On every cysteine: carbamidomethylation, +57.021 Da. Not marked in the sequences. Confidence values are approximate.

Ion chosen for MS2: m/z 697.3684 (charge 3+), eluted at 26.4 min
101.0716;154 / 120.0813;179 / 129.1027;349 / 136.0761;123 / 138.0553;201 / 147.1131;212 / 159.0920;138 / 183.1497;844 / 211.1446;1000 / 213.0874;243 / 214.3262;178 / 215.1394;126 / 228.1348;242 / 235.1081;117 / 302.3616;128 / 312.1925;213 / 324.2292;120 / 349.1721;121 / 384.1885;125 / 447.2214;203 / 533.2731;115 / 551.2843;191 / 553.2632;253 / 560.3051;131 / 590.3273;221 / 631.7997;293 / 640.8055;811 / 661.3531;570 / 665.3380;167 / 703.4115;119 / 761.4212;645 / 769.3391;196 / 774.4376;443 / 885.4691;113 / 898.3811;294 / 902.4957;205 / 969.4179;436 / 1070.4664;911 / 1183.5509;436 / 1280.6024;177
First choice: KFSTSPLPDSQQITINGEK
Confidence in the match: fairly high
Lower-ranked matches: none
Molecular formula: C91H148N24O32 | Mass error: +6.8 ppm | Cleavages seen: 8 of 18 | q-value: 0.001 | Species: Legionella pneumophila | Measured neutral mass: 2089.083 Da
Annotation: {"147.1131": "y(1) +K", "447.2214": "y(4) +NGE", "560.3051": "y(5) +I", "661.3531": "y(6) +T", "774.4376": "y(7) +I", "902.4957": "y(8) +Q", "665.3380": "y(12)²⁺", "551.2843": "b(5)", "761.4212": "b(7) +PL", "129.1027": "y(1)-H2O", "885.4691": "y(8)-NH3", "533.2731": "b(5)-H2O", "101.0716": "imm Q", "120.0813": "imm F"}

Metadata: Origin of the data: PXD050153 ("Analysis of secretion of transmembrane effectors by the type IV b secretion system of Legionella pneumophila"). Sample source (organism): Legionella pneumophila. Proteolysis: trypsin. How were the spectra acquired? On Q Exactive, using HCD.